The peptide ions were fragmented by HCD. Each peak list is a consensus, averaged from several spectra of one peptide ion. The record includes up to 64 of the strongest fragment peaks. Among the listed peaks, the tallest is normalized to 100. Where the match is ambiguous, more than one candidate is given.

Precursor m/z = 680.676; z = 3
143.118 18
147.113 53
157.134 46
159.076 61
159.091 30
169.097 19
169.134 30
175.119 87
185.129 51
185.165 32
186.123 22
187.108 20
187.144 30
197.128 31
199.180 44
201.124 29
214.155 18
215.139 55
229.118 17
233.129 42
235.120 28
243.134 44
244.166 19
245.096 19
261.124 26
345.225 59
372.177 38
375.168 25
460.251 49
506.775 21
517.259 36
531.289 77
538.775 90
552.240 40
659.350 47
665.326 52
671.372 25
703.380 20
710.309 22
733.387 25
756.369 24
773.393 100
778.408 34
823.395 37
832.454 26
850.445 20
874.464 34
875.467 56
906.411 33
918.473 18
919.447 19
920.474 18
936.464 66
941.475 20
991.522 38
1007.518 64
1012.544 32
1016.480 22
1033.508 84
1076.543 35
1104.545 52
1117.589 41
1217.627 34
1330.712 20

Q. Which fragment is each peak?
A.
157.13 int. IA-CO
159.08 b2
169.10 int. AP
175.12 y1
185.13 int. IA
215.14 int. EL-CO
233.13 int. PY-CO
243.13 int. EL
261.12 int. PY
345.23 y3
375.17 int. PYN
460.25 y4
517.26 y9(2+)
531.29 y5
659.35 y6
710.31 b7
756.37 y7-NH3
773.39 y7
823.40 b8
918.47 b9-H2O
919.45 b9-NH3
941.48 y17(2+)
1007.52 b10
1016.48 y9-NH3
1033.51 y9
1217.63 y11
1330.71 y12

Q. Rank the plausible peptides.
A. SAN[+0.9840]GELHLIAPYNQADAVR [99%]